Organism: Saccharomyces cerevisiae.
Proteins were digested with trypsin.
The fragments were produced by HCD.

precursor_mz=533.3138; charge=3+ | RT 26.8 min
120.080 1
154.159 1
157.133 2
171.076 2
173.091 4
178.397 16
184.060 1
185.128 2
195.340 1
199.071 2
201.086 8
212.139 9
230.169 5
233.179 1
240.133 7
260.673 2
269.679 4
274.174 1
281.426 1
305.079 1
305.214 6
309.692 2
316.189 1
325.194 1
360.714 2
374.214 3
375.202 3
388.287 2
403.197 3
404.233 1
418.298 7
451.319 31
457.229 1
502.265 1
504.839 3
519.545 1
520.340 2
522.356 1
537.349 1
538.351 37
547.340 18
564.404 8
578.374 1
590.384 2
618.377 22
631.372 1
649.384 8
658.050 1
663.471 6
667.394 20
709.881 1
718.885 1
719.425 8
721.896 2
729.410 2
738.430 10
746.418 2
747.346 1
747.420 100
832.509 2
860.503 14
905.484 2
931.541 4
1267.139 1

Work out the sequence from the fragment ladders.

A precursor at m/z 533.3138 with charge 3+ means a neutral mass of 1596.920 Da.

y ladder, starting at 19.018 for water plus a proton, read from the C-terminus:
y1 451.319: +432.301 = K(+304.21)
y2 538.351: +87.032 = S
y3 667.394: +129.043 = E
y4 738.430: +71.036 = A
Difference between MH+ and the last y ion: 859.50 = unidentified residues

b ladder from the N-terminus, baseline proton = 1.007:
b1 418.298: +417.291 = L/I with the terminal +304.21
b2 547.340: +129.042 = E
b3 618.377: +71.037 = A
b4 747.420: +129.043 = E
b5 860.503: +113.083 = L/I
b6 931.541: +71.038 = A
End of the b ladder to MH+ - H2O: 648.38 = unidentified residues

[TMTpro]-LEAELAESK[TMTpro] is the matched peptide, and its calculated mass is 1596.922 Da. The ladders do not distinguish L from I.

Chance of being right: 0.99
Fragment assignments: int(LA-CO) 157.133, int(EA-CO) 173.091, int(LA) 185.128, int(EA) 201.086, y2-H2O^2 260.673, y2^2 269.679, intact tag 305.214, y3-H2O^2 325.194, y4-H2O^2 360.714, b1 418.298, y1 451.319, y2-H2O 520.340, y2 538.351, b2 547.340, a3 590.384, b3 618.377, y3-H2O 649.384, y3 667.394, a4 719.425, b4-H2O 729.410, y4 738.430, b4 747.420, a5 832.509, b5 860.503, b6 931.541